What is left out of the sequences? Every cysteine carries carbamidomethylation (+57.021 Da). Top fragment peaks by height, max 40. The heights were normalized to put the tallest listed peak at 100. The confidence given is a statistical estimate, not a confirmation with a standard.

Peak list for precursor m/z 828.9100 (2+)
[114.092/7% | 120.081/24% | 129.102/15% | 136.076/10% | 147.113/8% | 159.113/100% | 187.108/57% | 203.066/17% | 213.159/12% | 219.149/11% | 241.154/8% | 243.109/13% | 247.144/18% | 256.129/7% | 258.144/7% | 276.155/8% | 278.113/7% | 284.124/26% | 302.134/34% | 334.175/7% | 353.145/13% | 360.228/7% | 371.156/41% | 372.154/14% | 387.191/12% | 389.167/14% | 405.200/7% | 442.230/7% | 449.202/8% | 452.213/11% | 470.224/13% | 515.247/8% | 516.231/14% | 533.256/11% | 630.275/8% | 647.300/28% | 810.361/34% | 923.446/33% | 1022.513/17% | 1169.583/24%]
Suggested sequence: SVDSVFVLYNQEEK (99%)
PTMs: none | Molecular formula: C74H113N17O26 | Theoretical neutral mass: 1655.8043 Da | Explained intensity: 93% | Cleavages seen: 12 of 13 | Protein match: Nidogen-1 (NID1, P14543) | Protein's organism: Homo sapiens
Fragment ions:
120.081: imm. F
129.102: y1-H2O
136.076: imm. Y
147.113: y1
159.113: a2
187.108: b2
203.066: DS internal
213.159: VL internal
219.149: VF-CO internal
243.109: NQ internal
247.144: VF internal
258.144: y2-H2O
276.155: y2
278.113: YN internal
284.124: b3-H2O
302.134: b3
334.175: SVF internal
360.228: FVL internal
371.156: b4-H2O
372.154: NQE internal
387.191: y3-H2O
389.167: b4
405.200: y3
449.202: DSVF internal
470.224: b5-H2O
515.247: y4-H2O
516.231: y4-NH3
533.256: y4
630.275: y5-NH3
647.300: y5
810.361: y6
923.446: y7
1022.513: y8
1169.583: y9

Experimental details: Sampled organism(s): Homo sapiens. Conditions of this sample: material: cell culture supernatant; extract: secreted protein fraction; treatment: interleukin 1-beta; method: data-dependent LC-MS/MS, Q Exactive, label-free. Fragmentation technique: HCD.